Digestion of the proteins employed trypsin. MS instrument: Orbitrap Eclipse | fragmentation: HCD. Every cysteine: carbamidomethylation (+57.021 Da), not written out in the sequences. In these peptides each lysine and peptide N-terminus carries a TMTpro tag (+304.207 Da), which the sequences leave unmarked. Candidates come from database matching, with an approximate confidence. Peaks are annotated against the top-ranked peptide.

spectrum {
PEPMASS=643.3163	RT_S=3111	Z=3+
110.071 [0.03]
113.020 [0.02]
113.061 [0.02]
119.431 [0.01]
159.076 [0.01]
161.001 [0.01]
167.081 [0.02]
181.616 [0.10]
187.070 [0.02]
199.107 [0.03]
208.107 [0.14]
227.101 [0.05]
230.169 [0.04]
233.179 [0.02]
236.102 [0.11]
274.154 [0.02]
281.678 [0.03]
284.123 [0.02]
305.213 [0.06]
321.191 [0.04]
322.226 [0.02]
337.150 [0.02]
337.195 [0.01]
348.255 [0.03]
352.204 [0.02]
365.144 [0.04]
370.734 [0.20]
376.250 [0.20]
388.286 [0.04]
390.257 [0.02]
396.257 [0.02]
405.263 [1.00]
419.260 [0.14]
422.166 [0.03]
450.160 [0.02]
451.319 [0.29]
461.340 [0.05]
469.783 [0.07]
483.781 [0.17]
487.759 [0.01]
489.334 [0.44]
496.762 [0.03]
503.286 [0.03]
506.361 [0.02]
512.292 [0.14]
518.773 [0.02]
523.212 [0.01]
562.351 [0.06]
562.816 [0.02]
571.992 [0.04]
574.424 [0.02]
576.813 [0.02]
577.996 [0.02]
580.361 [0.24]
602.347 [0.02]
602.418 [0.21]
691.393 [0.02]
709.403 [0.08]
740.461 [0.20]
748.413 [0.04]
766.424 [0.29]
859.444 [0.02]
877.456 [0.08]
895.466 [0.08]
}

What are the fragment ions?
mz,ion
451.319,y(1) +K
580.361,y(2) +E
709.403,y(3) +E
766.424,y(4) +G
895.466,y(5) +E
496.762,y(6)++ +P
376.250,b(1) +A
489.334,b(2) +L
602.418,b(3) +L
562.351,y(2)-H2O
281.678,y(2)-H2O++
691.393,y(3)-H2O
748.413,y(4)-H2O
877.456,y(5)-H2O
487.759,y(6)-H2O++
348.255,a(1)
461.340,a(2)
574.424,a(3)
159.076,internal-EG-CO
187.070,internal-EG
199.107,internal-PE-CO
227.101,internal-PE
284.123,internal-PEG
305.213,intact tag

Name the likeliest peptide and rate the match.
1. ALLS(ph)S(ph)PEGEEK, 0.99

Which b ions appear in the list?
b1, b2 and b3.

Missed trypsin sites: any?
Zero.

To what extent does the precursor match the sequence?
The deviation from the calculated m/z of 643.3152 is +1.7 ppm.

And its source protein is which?
E3 ubiquitin-protein ligase MYCBP2 (MYCBP2, O75592), residues 3928 to 3938.